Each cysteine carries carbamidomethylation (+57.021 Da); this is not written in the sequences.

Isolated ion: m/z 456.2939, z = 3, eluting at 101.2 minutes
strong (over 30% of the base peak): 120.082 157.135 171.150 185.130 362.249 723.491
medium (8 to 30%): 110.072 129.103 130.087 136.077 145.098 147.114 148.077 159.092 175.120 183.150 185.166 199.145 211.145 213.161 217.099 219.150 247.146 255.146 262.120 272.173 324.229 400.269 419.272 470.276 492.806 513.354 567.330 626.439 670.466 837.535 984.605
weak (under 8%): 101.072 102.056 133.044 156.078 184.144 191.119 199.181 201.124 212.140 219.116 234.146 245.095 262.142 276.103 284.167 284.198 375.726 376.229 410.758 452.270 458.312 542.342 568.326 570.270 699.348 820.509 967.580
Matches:
1. ALVVFNPLLKPR (prob. 99%)
PTMs: none
Elemental formula: C66H111N17O14
Calculated monoisotopic mass: 1365.8496 Da
Share of listed intensity explained: 73%
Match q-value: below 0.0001
Taxon: Candida albicans
Peak identities: 120.082 (immonium F), 157.135 (a2), 171.150 (internal-VV-CO), 175.120 (y1), 183.150 (internal-PL-CO), 185.130 (b2), 185.166 (internal-LV-CO), 199.145 (internal-VV), 211.145 (internal-PL), 213.161 (internal-LV), 219.150 (internal-VF-CO), 247.146 (internal-VF), 255.146 (y2-NH3), 262.120 (internal-FN), 272.173 (y2), 284.198 (b3), 324.229 (internal-PLL), 362.249 (y6++), 400.269 (y3), 410.758 (y7-NH3++), 419.272 (y7++), 492.806 (y8++), 513.354 (y4), 542.342 (y9++), 626.439 (y5), 723.491 (y6), 820.509 (y7-NH3), 837.535 (y7), 967.580 (y8-NH3), 984.605 (y8)

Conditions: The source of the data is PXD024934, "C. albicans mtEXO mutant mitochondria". Sample origin: Candida albicans. enzyme=trypsin. Fragment spectra were generated by HCD and measured on LTQ Orbitrap Elite.